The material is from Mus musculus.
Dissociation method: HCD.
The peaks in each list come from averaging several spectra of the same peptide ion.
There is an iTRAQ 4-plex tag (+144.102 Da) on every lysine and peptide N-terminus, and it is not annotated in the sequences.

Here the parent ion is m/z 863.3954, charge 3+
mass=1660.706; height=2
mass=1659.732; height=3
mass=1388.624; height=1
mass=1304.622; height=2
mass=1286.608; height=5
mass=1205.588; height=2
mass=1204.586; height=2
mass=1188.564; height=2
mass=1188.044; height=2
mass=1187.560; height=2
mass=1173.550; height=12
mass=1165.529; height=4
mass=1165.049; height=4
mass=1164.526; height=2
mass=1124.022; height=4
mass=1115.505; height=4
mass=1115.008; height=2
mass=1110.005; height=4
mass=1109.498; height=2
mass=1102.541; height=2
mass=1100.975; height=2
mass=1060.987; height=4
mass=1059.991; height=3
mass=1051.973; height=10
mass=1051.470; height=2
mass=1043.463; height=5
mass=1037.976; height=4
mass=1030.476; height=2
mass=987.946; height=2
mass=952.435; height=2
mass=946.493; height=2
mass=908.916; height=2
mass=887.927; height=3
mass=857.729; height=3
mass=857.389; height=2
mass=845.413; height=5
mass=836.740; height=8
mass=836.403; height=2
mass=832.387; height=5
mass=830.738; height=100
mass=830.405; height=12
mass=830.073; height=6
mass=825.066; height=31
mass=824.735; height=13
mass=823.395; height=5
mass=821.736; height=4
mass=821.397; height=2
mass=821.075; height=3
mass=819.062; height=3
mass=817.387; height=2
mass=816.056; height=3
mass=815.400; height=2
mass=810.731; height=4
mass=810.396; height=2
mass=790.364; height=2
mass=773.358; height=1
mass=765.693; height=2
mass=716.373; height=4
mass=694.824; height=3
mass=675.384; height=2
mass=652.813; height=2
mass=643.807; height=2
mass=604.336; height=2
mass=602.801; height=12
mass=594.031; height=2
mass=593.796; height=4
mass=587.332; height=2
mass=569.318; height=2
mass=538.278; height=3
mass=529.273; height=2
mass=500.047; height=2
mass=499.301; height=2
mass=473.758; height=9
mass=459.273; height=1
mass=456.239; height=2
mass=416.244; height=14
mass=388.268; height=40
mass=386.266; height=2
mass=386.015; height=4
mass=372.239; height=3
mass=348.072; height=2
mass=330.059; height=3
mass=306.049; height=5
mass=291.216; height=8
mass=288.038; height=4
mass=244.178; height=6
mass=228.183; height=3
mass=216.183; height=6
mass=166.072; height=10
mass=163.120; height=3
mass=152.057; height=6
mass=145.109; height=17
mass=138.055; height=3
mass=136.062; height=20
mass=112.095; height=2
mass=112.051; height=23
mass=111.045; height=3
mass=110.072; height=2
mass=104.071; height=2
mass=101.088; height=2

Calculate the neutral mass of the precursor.
Applying (m/z − 1.00728) × 3 yields 2587.164 Da.

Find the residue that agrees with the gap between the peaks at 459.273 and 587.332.
The step is 128.059; glutamine (Q) has residue mass 128.059 and matches it.

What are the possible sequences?
VQSQEETRS(+79.97)DEEDRASEPK
Est. probability: 95%

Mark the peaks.
145.109 → intact tag
216.183 → a1
244.178 → b1
291.216 → y1
372.239 → b2
388.268 → y2
416.244 → y6^2
459.273 → b3
473.758 → y7^2
499.301 → y3-H2O
529.273 → y8-H2O^2
538.278 → y8^2
569.318 → b4-H2O
587.332 → b4
593.796 → y9-H2O^2
602.801 → y9^2
604.336 → y4
643.807 → b10-H3PO4^2
675.384 → y5
694.824 → y11-H3PO4^2
716.373 → b5
823.395 → y13-H3PO4^2
830.738 → precursor-H3PO4^3
845.413 → b6
857.389 → precursor-H2O^3
857.729 → precursor-NH3^3
887.927 → y14-H3PO4^2
952.435 → y15-H3PO4^2
1051.973 → b17-H3PO4^2
1059.991 → y17-H3PO4^2
1100.975 → b17^2
1102.541 → b8
1124.022 → y18-H3PO4^2
1187.560 → y9-NH3
1188.564 → y9-NH3+i
1204.586 → y9
1205.588 → y9+i
1286.608 → b10-H3PO4
1388.624 → y11-H3PO4
1659.732 → b13-H3PO4